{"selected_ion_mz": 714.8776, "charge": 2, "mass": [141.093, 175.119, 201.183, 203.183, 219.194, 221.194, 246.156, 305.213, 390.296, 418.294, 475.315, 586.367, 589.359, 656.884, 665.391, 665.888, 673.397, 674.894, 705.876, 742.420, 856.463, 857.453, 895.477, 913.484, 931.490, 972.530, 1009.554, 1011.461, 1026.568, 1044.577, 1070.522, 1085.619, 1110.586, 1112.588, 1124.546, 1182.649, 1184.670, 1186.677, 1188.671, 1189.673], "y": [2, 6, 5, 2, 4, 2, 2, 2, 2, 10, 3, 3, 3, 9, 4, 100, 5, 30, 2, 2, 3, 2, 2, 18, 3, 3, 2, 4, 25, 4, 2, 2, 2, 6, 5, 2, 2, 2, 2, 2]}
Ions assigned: 175.119: y1, 246.156: y2, 586.367: y6, 673.397: y7, 1011.461: y10, 418.294: b1, 475.315: b2, 589.359: b3, 1070.522: b8, 742.420: y8-H3PO4, 856.463: y9-H3PO4, 913.484: y10-H3PO4, 972.530: b8-H3PO4, 1085.619: b9-H3PO4, 390.296: a1, 665.888: p-H3PO4²⁺, 705.876: p-H2O²⁺, 305.213: whole tag, 857.453: y9-H3PO4+i
Peptide: (+304.21)-LGNS(+79.97)SGGLLAR
Conf.: 95%
Modified residues: an iTRAQ 8-plex tag on the N-terminus and phosphorylation on S4 | Monoisotopic mass: 1427.7440 Da | Precursor error: -2.4 ppm | Cleavages seen: 8 of 10 | Precursor neutral mass: 1427.741 Da | Residues whose order the peaks leave open: G6-L8

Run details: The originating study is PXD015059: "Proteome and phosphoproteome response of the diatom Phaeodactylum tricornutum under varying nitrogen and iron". The sample originates from Phaeodactylum tricornutum. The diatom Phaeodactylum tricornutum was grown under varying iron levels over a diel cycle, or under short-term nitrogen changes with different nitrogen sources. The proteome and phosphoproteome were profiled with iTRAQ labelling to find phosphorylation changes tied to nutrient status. Conditions of this sample: material: cells; fraction: fraction 1. The mass spectrometer used for acquisition was LTQ Orbitrap Velos.